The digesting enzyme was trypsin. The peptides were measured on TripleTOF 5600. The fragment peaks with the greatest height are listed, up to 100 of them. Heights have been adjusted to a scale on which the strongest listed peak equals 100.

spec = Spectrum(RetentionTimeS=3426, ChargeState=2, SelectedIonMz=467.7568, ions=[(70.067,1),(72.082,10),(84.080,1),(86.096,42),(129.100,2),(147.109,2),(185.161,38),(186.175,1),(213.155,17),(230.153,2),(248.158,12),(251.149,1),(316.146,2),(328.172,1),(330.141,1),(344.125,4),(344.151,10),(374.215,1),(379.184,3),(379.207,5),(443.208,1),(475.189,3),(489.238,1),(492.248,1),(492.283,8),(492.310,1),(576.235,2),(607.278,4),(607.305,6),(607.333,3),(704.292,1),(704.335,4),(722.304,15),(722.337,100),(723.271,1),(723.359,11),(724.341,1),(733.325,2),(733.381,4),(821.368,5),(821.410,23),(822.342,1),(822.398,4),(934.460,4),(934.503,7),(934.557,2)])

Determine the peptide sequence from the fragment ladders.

A neutral mass of 933.499 Da follows from the precursor at m/z 467.7568 with charge 2+.

y fragments, read from the C-terminus, starting with one water and one proton (19.018):
y1 147.109: +128.091 = K
y2 248.158: +101.049 = T
y3 379.207: +131.049 = M
y4 492.283: +113.076 = L/I
y5 607.305: +115.022 = D
y6 722.337: +115.032 = D
y7 821.410: +99.073 = V
Subtract the last y ion from the whole peptide (MH+): 113.10 = L/I

The b series is read from the N-terminus and starts from a proton (1.007):
b2 213.155: +212.148 = a mass that would fit L/I + V
b3 328.172: +115.017 = D
b4 443.208: +115.036 = D

This spectrum was matched to LVDDLMTK, which has a computed mass of 933.484 Da. The steps do not tell L from I, so the letters chosen there are not shown by the ladders.

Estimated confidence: very strong
Annotation: 72.082 -> V immonium; 84.080 -> K-NH3 immonium; 86.096 -> L/I immonium; 129.100 -> y1-H2O; 147.109 -> y1; 185.161 -> a2; 213.155 -> b2; 230.153 -> y2-H2O; 248.158 -> y2; 328.172 -> b3; 379.207 -> y3; 443.208 -> b4; 492.283 -> y4; 607.305 -> y5; 704.335 -> y6-H2O; 722.337 -> y6; 821.410 -> y7